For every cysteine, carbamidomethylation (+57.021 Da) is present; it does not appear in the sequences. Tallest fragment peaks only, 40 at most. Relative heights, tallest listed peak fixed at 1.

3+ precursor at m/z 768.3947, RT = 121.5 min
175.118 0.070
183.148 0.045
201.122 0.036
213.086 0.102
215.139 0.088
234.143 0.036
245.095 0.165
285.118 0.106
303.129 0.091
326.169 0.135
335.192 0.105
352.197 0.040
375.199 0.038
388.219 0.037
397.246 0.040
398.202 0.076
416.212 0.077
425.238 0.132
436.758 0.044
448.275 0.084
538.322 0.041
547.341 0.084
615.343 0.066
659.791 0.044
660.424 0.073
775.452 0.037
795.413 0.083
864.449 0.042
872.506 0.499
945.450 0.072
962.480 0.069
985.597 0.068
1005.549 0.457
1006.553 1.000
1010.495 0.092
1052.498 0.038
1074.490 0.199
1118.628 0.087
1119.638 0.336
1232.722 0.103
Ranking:
* GM(+15.99)EFLHTLEPM(+15.99)IPDLVITSK (near certain)
PTMs: oxidation on M2 and oxidation on M11
Calculated monoisotopic mass: 2302.1589 Da
Precursor mass error: +1.5 ppm
Intensity explained: 37%
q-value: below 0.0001
Peak assignments: 234.143 -> y_2 | 335.192 -> y_3 | 448.275 -> y_4 | 547.341 -> y_5 | 660.424 -> y_6 | 775.452 -> y_7 | 872.506 -> y_8 | 436.758 -> y_8 2+ | 985.597 -> y_9 | 615.343 -> y_11 2+ | 945.450 -> b_8 | 1074.490 -> b_9 | 659.791 -> b_11 2+ | 1010.495 -> b_9-CH4SO | 326.169 -> int IPD | 352.197 -> int LHT | 425.238 -> int PDLV | 538.322 -> int PDLVI

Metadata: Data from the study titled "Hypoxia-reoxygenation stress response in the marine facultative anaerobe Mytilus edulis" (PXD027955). The sample under study is from Mytilus edulis. Experimental condition: material: digestive gland mitochondria; extract: phosphoprotein enrichment; treatment: normoxic control. Protein digestion was performed with trypsin. The measurements were made on Q Exactive.